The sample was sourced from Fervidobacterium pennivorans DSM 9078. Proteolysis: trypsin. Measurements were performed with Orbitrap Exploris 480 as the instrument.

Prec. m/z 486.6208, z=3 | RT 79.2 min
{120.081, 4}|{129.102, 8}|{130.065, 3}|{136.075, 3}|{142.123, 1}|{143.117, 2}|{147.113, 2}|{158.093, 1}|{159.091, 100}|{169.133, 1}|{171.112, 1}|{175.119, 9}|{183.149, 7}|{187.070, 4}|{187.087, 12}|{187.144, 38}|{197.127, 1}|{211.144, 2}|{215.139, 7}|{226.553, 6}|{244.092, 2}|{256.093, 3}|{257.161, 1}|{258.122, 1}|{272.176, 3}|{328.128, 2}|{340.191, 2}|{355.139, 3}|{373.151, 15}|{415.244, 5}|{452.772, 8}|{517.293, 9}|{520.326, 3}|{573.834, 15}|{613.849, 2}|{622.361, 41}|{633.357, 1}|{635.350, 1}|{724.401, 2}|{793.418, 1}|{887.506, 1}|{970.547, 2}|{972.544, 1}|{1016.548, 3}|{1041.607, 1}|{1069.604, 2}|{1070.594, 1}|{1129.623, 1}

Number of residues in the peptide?
It contains 12 residues.

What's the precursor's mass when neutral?
Using (m/z − 1.00728) × 3, the mass is 1456.841 Da.

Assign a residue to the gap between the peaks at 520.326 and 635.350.
Gap of 115.024 observed, consistent with residue mass 115.027 for aspartate (D).

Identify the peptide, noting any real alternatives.
TLPLELRDFVVR, firm

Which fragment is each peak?
120.08  immonium F
158.09  y1-NH3+
175.12  y1+
183.15  LP-CO internal
187.14  a2+
197.13  b2-H2O+
211.14  LP internal
215.14  b2+
257.16  y2-NH3+
415.24  y10+++
452.77  y7++
517.29  y8++
520.33  y4+
573.83  y9++
613.85  y10-NH3++
622.36  y10++
635.35  y5+
724.40  PLELRD internal
887.51  y7-NH3+
1016.55  y8-NH3+